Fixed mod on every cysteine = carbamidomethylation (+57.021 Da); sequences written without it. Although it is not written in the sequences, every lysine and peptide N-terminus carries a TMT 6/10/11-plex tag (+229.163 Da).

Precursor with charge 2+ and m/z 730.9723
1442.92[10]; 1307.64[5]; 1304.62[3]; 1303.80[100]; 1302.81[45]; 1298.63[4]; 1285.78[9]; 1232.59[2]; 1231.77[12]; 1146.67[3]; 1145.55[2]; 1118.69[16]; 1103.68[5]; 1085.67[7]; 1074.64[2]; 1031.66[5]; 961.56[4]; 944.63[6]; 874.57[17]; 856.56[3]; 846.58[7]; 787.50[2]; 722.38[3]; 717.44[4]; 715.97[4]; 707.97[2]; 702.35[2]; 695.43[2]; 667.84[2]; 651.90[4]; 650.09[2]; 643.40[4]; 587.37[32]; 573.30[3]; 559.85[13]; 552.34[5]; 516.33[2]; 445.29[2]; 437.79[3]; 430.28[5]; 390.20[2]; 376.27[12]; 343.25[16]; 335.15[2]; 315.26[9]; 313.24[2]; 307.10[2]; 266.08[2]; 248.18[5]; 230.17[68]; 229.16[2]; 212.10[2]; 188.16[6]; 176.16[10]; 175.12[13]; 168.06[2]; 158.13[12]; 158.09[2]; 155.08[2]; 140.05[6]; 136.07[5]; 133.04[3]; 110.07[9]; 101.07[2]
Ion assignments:
376.27  y1+ +K
587.37  y3+ +PN
944.63  y4+ +K
1031.66  y5+ +S
516.33  y5++
1118.69  y6+ +S
559.85  y6++
343.25  b1+ +L
430.28  b2+ +S
874.57  b4+ +SK
437.79  b4++
1085.67  b6+ +PN
856.56  b4-H2O+
315.26  a1+
846.58  a4+
230.17  cleaved tag
Plausible peptides:
* LSSKPNK | 0.95
Elemental formula: C57[13C]12H120N13[15N]3O17; Share of listed intensity explained: 40%; Cleavages seen: 5 of 6; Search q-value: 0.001; Protein: VWFA domain-containing protein (NEMVEDRAFT_v1g207953, A7S7E3); Protein positions: 1410-1416; Neutral mass: 1459.930 Da

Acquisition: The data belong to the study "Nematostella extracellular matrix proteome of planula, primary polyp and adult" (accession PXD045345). Sample organism: Nematostella vectensis. Experimental condition: material: decellularized mesoglea (extracellular matrix). The peptides result from digestion with trypsin. These spectra were measured on Q Exactive.